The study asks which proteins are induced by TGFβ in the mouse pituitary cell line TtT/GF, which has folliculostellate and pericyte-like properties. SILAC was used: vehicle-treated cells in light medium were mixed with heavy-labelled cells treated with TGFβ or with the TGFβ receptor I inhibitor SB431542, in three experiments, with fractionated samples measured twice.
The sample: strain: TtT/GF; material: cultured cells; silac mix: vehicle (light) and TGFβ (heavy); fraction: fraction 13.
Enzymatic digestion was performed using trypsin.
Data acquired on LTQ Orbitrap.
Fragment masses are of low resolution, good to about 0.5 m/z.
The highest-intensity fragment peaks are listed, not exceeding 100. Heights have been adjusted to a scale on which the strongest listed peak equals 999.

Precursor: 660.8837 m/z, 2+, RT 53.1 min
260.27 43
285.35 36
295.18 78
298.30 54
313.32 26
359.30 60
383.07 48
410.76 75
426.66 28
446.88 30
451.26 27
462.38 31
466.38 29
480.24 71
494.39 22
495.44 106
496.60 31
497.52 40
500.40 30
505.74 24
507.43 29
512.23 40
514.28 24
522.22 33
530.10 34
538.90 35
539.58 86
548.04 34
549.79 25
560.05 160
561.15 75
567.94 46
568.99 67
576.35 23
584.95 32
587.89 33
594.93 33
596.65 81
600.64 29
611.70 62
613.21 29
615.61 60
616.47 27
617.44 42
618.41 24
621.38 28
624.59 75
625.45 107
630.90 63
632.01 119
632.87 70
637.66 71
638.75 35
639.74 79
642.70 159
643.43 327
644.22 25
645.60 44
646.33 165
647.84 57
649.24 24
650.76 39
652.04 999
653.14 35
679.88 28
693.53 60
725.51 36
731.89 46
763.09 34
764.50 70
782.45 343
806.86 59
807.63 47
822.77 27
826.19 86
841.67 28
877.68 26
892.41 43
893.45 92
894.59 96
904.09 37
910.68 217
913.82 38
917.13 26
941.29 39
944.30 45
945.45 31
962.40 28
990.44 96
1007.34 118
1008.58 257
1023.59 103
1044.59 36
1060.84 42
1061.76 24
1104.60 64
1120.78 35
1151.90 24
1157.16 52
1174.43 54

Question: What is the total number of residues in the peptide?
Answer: 12 residues in total.

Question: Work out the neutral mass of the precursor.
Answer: 1319.753 Da. Working: subtract the proton mass 1.00728 from the m/z, then multiply by 2.

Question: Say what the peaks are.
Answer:
- y2, 295.18
- y4, 495.44
- y5, 624.59
- y6, 725.51
- y7, 782.45
- y8, 910.68
- y9, 1023.59
- y11++, 625.45
- b3, 298.30
- b5, 539.58
- b6, 596.65
- y7-H2O, 764.50
- y8-NH3, 893.45
- y10-H2O++, 560.05
- b10-H2O, 1008.58
- precursor-H2O++, 652.04
- y4 M+1, 496.60

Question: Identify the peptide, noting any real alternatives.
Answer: ALLLQGTESLNR[Label:13C(6)]
Estimated confidence: very strong